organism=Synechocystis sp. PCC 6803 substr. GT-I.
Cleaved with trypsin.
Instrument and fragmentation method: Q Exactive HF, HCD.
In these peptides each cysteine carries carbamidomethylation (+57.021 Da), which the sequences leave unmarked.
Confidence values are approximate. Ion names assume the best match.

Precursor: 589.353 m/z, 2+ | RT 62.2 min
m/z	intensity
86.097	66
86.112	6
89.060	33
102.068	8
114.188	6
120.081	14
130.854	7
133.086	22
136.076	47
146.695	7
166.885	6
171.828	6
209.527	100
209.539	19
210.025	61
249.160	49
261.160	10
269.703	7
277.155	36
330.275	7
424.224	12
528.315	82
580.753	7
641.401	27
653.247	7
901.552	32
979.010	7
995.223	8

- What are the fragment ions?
  m/z 261.160: y3
m/z 528.315: y6
m/z 641.401: y7
m/z 901.552: y9
m/z 277.155: b2
m/z 424.224: b3
m/z 249.160: a2
m/z 86.097: imm(L/I)
m/z 120.081: imm(F)
m/z 136.076: imm(Y)

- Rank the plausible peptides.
  LYFLLPGLGGK
How sure: confident, 99%